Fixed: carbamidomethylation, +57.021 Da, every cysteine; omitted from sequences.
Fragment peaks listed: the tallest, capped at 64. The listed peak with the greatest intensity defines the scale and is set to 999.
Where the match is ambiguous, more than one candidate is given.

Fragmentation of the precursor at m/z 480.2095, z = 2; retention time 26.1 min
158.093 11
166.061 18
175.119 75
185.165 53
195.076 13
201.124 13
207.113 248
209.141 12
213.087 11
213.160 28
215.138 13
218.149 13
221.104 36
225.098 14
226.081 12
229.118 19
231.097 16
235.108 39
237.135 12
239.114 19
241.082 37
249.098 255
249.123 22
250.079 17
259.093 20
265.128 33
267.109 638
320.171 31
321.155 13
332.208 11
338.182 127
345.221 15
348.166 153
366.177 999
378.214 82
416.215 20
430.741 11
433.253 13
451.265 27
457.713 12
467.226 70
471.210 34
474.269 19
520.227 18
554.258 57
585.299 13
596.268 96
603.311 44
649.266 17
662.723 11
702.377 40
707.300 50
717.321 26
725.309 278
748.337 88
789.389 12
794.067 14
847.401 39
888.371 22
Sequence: AYEEEYR
Estimated probability: 99%
Calculated mass: 958.4032 Da; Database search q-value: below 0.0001; Organism: Aquifex aeolicus; Order taken from the database: none
Fragment annotation: y1-17 at 158.093, y1 at 175.119, a2 at 207.113, b2 at 235.108, y2-18 at 320.171, y2-17 at 321.155, y2 at 338.182, y3 at 467.226, y4 at 596.268, y5-18 at 707.300, y5 at 725.309, y6 at 888.371

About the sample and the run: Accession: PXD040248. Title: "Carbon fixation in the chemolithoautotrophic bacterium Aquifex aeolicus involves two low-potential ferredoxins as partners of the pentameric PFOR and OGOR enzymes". This sample is of Aquifex aeolicus origin. Sample details: strain: VF5; material: cells; medium: SME mineral medium with thiosulfate under H2/CO2; time: late exponential phase; extract: total protein extract (5% SDS), S-Trap digestion. Cleavage enzyme: trypsin. The instrument in this experiment was Q Exactive; ions were fragmented by HCD.